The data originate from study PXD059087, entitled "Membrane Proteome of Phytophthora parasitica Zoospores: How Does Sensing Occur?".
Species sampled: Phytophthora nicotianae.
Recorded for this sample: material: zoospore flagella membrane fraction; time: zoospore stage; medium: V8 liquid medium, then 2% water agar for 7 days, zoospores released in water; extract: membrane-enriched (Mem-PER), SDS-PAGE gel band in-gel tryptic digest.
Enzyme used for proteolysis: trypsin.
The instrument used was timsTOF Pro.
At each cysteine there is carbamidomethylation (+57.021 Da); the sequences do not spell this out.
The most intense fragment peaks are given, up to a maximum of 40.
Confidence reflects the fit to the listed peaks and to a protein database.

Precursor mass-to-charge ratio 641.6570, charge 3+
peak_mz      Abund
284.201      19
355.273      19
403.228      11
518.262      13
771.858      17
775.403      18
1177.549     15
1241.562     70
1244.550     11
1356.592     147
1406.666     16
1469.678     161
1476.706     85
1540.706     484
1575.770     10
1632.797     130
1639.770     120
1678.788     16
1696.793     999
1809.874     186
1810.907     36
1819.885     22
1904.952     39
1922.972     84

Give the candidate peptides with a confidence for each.
LLGVAIN[Deamidated]GM[Oxidation]FDKEDLDR
P(correct): 0.99

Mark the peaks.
{"1696.793": "y15", "1540.706": "y13", "1809.874": "y16", "1469.678": "y12", "1356.592": "y11", "1632.797": "y15-CH4SO", "1639.770": "y14", "1476.706": "y13-CH4SO", "1922.972": "precursor", "1241.562": "y10", "284.201": "b3", "775.403": "y6", "1678.788": "y15-H2O", "518.262": "y4", "403.228": "y3"}

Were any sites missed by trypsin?
The count is 1, after K12.

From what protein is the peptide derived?
Isoamyl acetate-hydrolyzing esterase 1 (AM587_10002105, A0A0W8DC14), residues 240 to 256; the same sequence is also encoded elsewhere (other genes: 1).

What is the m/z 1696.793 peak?
The identity of the m/z 1696.793 peak is y15: the last 15 residues (GVAINGMFDKEDLDR), charge 1+.